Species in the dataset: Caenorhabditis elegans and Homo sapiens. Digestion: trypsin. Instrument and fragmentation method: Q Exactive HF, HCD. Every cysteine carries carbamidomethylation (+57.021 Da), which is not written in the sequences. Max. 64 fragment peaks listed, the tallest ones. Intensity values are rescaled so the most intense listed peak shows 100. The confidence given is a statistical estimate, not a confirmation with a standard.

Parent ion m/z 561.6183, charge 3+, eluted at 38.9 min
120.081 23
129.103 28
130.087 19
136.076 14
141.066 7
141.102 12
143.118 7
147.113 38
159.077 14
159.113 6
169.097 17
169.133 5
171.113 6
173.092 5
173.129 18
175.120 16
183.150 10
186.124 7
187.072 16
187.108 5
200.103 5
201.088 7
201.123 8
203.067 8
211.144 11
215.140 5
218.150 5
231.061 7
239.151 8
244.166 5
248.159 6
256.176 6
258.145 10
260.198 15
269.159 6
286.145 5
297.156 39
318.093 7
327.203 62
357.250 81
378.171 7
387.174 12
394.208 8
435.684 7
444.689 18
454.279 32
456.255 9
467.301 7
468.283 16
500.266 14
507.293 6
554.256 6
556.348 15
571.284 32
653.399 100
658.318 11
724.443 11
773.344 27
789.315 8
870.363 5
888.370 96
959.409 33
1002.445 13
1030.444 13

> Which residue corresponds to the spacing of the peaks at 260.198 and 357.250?
It works out to 97.052, which fits proline (P) (residue mass 97.053).

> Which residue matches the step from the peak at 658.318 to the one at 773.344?
Spacing 115.026 -> aspartate (D), residue mass 115.027.

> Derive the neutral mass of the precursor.
Mass (neutral) 1681.833 Da, computed as (m/z − 1.00728) × 3.

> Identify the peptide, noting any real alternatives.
{"VREADSDDAAPAQPLK": "99%"}

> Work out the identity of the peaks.
120.081 b2-NH3^2
129.103 y1-H2O
130.087 y1-NH3
141.102 AP-CO internal
147.113 y1
159.077 AD-CO internal
169.097 AP internal
173.092 EA-CO internal
183.150 PL-CO internal
187.072 AD internal
200.103 AQ internal
201.088 EA internal
203.067 DS internal
211.144 PL internal
231.061 DD internal
239.151 b2-NH3
256.176 b2
260.198 y2
286.145 b5^2
297.156 PAQ internal
318.093 DSD internal
327.203 y6^2
357.250 y3
378.171 b7-H2O^2
387.174 b7^2
394.208 PAQP internal
435.684 b8-H2O^2
444.689 b8^2
456.255 b4
467.301 y4-H2O
468.283 y4-NH3
507.293 PAQPL internal
554.256 b5-NH3
556.348 y5
571.284 b5
653.399 y6
658.318 b6
724.443 y7
773.344 b7
870.363 b8-H2O
888.370 b8
959.409 b9
1002.445 a10
1030.444 b10

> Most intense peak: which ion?
The m/z 653.399 peak is y6, meaning the last 6 residues (PAQPLK), charge 1+.

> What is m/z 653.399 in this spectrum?
The peak at m/z 653.399 belongs to y6, i.e. the last 6 residues (PAQPLK), charge 1+.

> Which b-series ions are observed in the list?
b2, b4, b5, b6, b7, b8, b9 and b10.